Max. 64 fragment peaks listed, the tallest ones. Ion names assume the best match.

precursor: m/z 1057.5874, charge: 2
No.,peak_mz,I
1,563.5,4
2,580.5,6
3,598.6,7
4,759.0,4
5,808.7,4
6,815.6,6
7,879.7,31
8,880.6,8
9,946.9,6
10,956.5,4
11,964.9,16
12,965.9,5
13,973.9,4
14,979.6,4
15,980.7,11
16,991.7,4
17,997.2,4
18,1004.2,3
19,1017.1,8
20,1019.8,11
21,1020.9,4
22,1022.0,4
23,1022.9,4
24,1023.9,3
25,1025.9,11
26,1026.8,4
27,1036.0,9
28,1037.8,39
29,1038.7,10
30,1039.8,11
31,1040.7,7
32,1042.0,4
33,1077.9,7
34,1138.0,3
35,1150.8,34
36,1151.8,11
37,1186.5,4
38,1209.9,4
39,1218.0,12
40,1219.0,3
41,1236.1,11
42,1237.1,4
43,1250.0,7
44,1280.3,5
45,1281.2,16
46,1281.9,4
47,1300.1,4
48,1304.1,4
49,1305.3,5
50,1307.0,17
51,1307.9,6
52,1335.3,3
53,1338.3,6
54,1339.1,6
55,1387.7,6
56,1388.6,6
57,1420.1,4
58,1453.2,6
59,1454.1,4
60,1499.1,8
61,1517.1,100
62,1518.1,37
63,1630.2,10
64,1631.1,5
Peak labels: {"y7": 879.7, "y8": 980.7, "y9": 1037.8, "y10": 1150.8, "y11": 1250.0, "y12": 1307.0, "y13": 1420.1, "y14": 1517.1, "y15": 1630.2, "b6": 598.6, "b8": 808.7, "b10": 964.9, "b11": 1077.9, "b13": 1236.1, "y9-H2O": 1019.8, "y14-H2O": 1499.1, "b6-H2O": 580.5, "b10-H2O": 946.9, "b13-H2O": 1218.0, "y7 M+1": 880.6, "b10 M+1": 965.9, "y9-H2O M+1": 1020.9, "y9 M+1": 1038.7, "y10 M+1": 1151.8, "b13 M+1": 1237.1, "y12 M+1": 1307.9, "y14 M+1": 1518.1, "y15 M+1": 1631.1}
Proposed peptides:
* VGSIQLPLGVIGTPLEM[Oxidation]AFR (secure, 99%)
Modified residues: oxidation on M17 | Calculated monoisotopic mass: 2113.1605 Da | Precursor error: -0.1 ppm | Explained intensity: 69% | Bond coverage: 9 of 19 | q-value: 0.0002 | Measured neutral mass: 2113.160 Da | Residues the ladder does not order: V1-Q5, P14-R20

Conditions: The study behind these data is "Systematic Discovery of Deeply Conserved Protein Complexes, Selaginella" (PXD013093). The biological source of the sample is Selaginella moellendorffii. The protease used was trypsin. Instrument of acquisition: Orbitrap Fusion Lumos. Low-resolution MS/MS; allow 0.5 m/z on fragment masses.